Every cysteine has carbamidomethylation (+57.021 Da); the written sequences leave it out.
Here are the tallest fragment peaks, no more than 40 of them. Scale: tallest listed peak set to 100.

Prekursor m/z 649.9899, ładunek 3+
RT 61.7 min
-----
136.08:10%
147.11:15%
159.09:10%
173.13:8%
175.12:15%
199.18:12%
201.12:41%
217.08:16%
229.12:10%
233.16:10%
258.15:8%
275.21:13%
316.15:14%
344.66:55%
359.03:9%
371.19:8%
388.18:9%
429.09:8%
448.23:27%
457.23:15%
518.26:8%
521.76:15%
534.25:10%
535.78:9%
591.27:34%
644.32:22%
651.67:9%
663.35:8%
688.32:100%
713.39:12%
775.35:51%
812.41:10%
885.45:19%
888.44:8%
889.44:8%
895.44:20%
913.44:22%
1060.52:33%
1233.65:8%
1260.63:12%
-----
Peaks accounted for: 173.13 = LS-CO internal, 175.12 = y1, 201.12 = LS internal, 344.66 = y7^2, 371.19 = b7^2, 388.18 = y8^2, 448.23 = b9-H2O^2, 457.23 = b9^2, 518.26 = y10^2, 521.76 = b10-H2O^2, 534.25 = y5, 591.27 = y6, 644.32 = b6, 688.32 = y7, 775.35 = y8, 812.41 = b8, 888.44 = y9, 889.44 = y9 iso1, 895.44 = b9-H2O, 1060.52 = b10, 1260.63 = b12
Best hit: RPEFGGPATFLSPGGACAR (prob. 0.99)
Mods: only the fixed ones | Calculated monoisotopic mass: 1946.9421 Da | Precursor error: +3.0 ppm | Bonds covered: 10 of 18 | Source protein: Capping protein inhibiting regulator of actin like (Cracdl, E9Q3M9) | Position in protein: 294-312 | Protein's organism: Mus musculus | Neutral mass: 1946.948 Da | Order not shown by the fragments: R1-G6, G15-A18

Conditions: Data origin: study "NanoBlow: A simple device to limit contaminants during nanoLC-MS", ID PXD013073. Species sampled: Mus musculus. Experimental condition: material: brain tryptic digest; dose: 100 ng peptide injected. Proteins were cut into peptides with trypsin. The measurements used Q Exactive as the mass spectrometer and HCD for fragmentation.